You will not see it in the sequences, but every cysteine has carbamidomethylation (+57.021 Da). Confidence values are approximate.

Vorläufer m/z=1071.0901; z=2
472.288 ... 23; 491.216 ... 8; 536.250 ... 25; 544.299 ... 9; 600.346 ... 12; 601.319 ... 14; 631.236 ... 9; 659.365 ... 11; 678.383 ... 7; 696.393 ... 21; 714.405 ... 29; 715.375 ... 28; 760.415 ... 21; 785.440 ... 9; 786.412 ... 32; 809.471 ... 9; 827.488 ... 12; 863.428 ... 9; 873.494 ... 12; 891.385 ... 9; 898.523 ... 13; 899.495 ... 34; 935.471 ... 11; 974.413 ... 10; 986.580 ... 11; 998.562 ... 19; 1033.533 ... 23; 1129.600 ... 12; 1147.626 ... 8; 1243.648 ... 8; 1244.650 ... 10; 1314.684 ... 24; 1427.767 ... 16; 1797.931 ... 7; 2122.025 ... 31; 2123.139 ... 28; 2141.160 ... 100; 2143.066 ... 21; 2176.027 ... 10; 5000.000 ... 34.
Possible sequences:
#1 IESTLGLLANMVLADQPTVR | secure
Chemical formula: C93H161N25O30S | Calculated mass: 2140.1562 Da | Precursor error: +4.4 ppm | Matched intensity: 57% | Cleavages seen: 12 of 19 | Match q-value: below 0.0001 | Stretches of unproven order: I1-L5, P17-R20
Marked peaks:
472.288 ... 23 (y4); 491.216 ... 8 (n/a); 536.250 ... 25 (n/a); 544.299 ... 9 (b5); 600.346 ... 12 (y5); 601.319 ... 14 (b6); 631.236 ... 9 (n/a); 659.365 ... 11 (n/a); 678.383 ... 7 (n/a); 696.393 ... 21 (b7-H2O); 714.405 ... 29 (b7); 715.375 ... 28 (y6); 760.415 ... 21 (n/a); 785.440 ... 9 (n/a); 786.412 ... 32 (y7); 809.471 ... 9 (b8-H2O); 827.488 ... 12 (b8); 863.428 ... 9 (n/a); 873.494 ... 12 (n/a); 891.385 ... 9 (n/a); 898.523 ... 13 (b9); 899.495 ... 34 (y8); 935.471 ... 11 (n/a); 974.413 ... 10 (n/a); 986.580 ... 11 (n/a); 998.562 ... 19 (y9); 1033.533 ... 23 (n/a); 1129.600 ... 12 (y10); 1147.626 ... 8 (n/a); 1243.648 ... 8 (y11); 1244.650 ... 10 (y11 isotope); 1314.684 ... 24 (y12); 1427.767 ... 16 (y13); 1797.931 ... 7 (n/a); 2122.025 ... 31 (n/a); 2123.139 ... 28 (n/a); 2141.160 ... 100 (prec); 2143.066 ... 21 (n/a); 2176.027 ... 10 (n/a); 5000.000 ... 34 (n/a).

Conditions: Taxon: Adineta vaga. Sample details: material: whole animal soluble protein extract. Digestion: trypsin. Note that the instrument was timsTOF Pro.